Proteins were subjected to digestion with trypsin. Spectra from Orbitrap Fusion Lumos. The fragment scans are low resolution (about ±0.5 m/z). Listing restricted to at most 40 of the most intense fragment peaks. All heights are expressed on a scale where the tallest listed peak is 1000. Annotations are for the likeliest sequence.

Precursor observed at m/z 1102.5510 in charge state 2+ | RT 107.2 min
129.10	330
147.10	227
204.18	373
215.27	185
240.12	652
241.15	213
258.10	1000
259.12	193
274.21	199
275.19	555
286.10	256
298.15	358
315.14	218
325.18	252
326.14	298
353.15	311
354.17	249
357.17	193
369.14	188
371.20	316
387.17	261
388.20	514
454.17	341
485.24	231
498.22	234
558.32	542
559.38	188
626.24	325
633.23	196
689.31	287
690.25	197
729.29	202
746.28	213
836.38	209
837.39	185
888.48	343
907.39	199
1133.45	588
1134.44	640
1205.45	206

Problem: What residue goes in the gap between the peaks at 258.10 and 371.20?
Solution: The difference is 113.10, which corresponds to leucine or isoleucine (L/I), residue mass 113.08.

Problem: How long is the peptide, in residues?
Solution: Number of residues: 21.

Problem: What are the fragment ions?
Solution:
147.10 y1+ +K
204.18 y2+ +G
275.19 y3+ +A
388.20 y4+ +L
558.32 y6+ +GL
689.31 y7+ +M
836.38 y8+ +F
907.39 y9+ +A
1133.45 y11+ +PE
258.10 b2+ +EQ
371.20 b3+ +I
129.10 y1-H2O+
240.12 b2-H2O+
353.15 b3-H2O+
454.17 b4-H2O+
626.24 b6-H2O+
729.29 a7+
559.38 y6+ isotope

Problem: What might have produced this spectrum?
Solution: EQITDGLENAPEAFMGLLAGK, 99%

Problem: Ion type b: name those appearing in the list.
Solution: b2 and b3.

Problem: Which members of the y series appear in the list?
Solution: y1, y2, y3, y4, y6, y7, y8, y9 and y11.

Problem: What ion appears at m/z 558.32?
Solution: You are looking at y6+ at m/z 558.32, which corresponds to the last 6 residues (GLLAGK), charge 1+.

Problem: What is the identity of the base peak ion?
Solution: The annotation at m/z 258.10 is b2+, which stands for the first 2 residues (EQ), charge 1+.